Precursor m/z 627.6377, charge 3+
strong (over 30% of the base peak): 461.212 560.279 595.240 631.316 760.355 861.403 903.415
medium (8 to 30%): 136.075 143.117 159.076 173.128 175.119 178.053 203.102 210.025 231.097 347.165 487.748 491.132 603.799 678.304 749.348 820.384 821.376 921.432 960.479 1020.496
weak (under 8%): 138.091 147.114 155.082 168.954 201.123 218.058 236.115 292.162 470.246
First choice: KYEAE[+57.0215]AATVTEAVNGDR (outside chance); KYE[+57.0215]AEAATVTEAVNGDR (outside chance); [+57.0215]-KYEAEAATVTEAVNGDR (outside chance); K[+57.0215]YEAEAATVTEAVNGDR (outside chance)
Precursor neutral mass: 1879.891 Da
Explained peaks, taking the likeliest candidate: 175.119: y(1) +R, 347.165: y(3) +GD, 461.212: y(4) +N, 560.279: y(5) +V, 631.316: y(6) +A, 760.355: y(7) +E, 861.403: y(8) +T, 960.479: y(9) +V, 292.162: b(2) +KY, 678.304: b(5) +EAE[+57.0215], 749.348: b(6) +A, 820.384: b(7) +A, 921.432: b(8) +T, 1020.496: b(9) +V, 903.415: b(8)-18, 173.128: internal-TV-28, 201.123: internal-TV, 203.102: internal-TE-28, 231.097: internal-TE, 136.075: immonium Y

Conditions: organism=Flavobacterium johnsoniae. Sample details: strain: CJ1827 (streptomycin-resistant derivative of ATCC 17061); material: cell lysate; medium: Casitone Yeast Extract (CYE); extract: anti-GFP co-immunoprecipitation after DSSO cross-linking. Proteolysis: trypsin. Instrument used: Q Exactive Plus. Processing: isotope clusters collapsed and converted to charge 1; other peaks left as measured.